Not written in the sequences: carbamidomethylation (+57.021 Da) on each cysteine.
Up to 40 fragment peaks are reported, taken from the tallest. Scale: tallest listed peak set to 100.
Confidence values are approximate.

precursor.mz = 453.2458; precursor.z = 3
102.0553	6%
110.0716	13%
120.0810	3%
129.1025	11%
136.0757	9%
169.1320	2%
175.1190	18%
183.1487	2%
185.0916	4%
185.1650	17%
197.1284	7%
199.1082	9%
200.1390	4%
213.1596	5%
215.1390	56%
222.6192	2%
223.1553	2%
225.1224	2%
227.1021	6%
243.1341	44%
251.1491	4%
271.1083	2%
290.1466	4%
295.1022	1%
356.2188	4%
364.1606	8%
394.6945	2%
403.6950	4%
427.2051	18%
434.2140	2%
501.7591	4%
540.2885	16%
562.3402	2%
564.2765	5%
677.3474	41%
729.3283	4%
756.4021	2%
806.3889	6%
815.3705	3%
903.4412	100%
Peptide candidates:
1. LELVPEHIHDR: 99%
Modifications: none; Chemical formula: C60H96N18O18; Calculated monoisotopic mass: 1356.7150 Da; Precursor error: +0.4 ppm; Neutral mass: 1356.716 Da; Peptide ends: one end was not made by the enzyme; Order not fixed by the main ion series: L1-E2
Peak identities: 102.06 is Imm-E | 110.07 is Imm-H | 169.13 is VP-CO internal | 175.12 is y1 | 185.17 is LV-CO internal | 197.13 is VP internal | 199.11 is PE-CO internal | 213.16 is LV internal | 215.14 is a2 | 223.16 is HI-CO internal | 225.12 is b2-H2O | 227.10 is PE internal | 243.13 is b2 | 251.15 is HI internal | 290.15 is y2 | 356.22 is b3 | 364.16 is PEH internal | 394.69 is y6-H2O++ | 403.70 is y6++ | 427.21 is y3 | 501.76 is y8++ | 540.29 is y4 | 677.35 is y5 | 729.33 is PEHIHD internal | 806.39 is y6 | 903.44 is y7

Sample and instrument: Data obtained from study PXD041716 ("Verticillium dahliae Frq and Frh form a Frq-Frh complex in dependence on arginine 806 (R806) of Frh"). Organism of origin: Verticillium dahliae JR2. The sample: strain: JR2; material: mycelium; medium: simulated xylem medium; time: 2 days; extract: GFP pull-down eluate. The digestion used trypsin. Instrument = Q Exactive HF. Where isotope peaks gave a fragment's charge, it was converted to its singly charged m/z.